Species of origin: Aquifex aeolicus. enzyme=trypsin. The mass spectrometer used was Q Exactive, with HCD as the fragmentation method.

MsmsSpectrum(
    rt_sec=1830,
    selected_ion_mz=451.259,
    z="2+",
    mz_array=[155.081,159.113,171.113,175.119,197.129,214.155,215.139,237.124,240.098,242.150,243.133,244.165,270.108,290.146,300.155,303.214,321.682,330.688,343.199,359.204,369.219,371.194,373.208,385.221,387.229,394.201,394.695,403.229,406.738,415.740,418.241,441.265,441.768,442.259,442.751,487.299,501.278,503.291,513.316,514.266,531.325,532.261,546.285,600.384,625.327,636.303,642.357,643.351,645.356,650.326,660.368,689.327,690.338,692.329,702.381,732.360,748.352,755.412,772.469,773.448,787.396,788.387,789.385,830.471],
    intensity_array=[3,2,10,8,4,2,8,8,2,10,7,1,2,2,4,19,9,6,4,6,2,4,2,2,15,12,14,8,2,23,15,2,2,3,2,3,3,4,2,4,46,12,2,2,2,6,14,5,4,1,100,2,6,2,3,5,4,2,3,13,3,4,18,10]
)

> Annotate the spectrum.
303.214 = y2 +RK | 418.241 = y3 +D | 531.325 = y4 +L | 660.368 = y5 +E | 330.688 = y5++ | 773.448 = y6 +I | 387.229 = y6++ | 830.471 = y7 +G | 415.740 = y7++ | 242.150 = b3 +AGI | 371.194 = b4 +E | 755.412 = b7 +LDR | 513.316 = y4-H2O | 642.357 = y5-H2O | 321.682 = y5-H2O++ | 406.738 = y7-H2O++ | 214.155 = a3 | 343.199 = a4 | 171.113 = internal GI | 215.139 = internal IE-CO | 243.133 = internal IE | 385.221 = internal LDR | 514.266 = internal ELDR

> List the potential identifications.
AGIELDRK
Assignment confidence: 0.99
Probably mixed in: EGLLKPSR (2+, m/z 450.27): 175.119 = y1 | 300.155 = b3 | 359.204 = y3 | 487.299 = y4 | 600.384 = y5